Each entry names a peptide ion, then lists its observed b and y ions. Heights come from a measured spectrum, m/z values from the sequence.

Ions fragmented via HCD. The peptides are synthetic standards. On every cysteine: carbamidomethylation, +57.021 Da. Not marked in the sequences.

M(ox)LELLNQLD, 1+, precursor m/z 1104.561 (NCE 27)
261.13 58 b2
390.17 73 b3
489.23 11 y4
503.25 100 b4
602.31 12 y5
616.34 58 b5
715.40 15 y6
730.38 31 b6
858.44 73 b7
971.52 44 b8

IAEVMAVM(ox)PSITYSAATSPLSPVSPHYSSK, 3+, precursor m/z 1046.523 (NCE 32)
147.11 10 y1
185.13 68 b2
234.14 6 y2
314.17 100 b3
321.18 17 y3
413.24 26 b4
484.24 13 y4
501.26 7 y9++
544.28 23 b5
544.77 6 y10++
601.31 14 y11++
615.32 29 b6
621.30 15 y5
649.84 9 y12++
714.39 15 b7
718.35 64 y6
805.38 34 y7
861.42 17 b8
904.45 5 y8
1001.51 70 y9
1047.03 39 y20++
1088.54 33 y10
1090.55 9 y21++
1139.07 12 y22++
1201.62 6 y11
1212.59 6 y23++
1259.64 7 b12
1298.67 93 y12
1385.71 22 y13
1486.75 11 y14
1557.79 13 y15
1628.83 6 y16
1715.86 8 y17
1878.92 3 y18

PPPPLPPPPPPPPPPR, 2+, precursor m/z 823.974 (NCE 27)
195.11 7 b2
476.27 7 y9++
502.30 18 b5
524.80 5 y10++
573.33 25 y11++
599.36 2 b6
726.92 100 y14++
775.45 34 y15++
854.49 2 y8
951.54 4 y9
1048.59 8 y10
1145.65 26 y11
1355.78 4 y13
1452.84 9 y14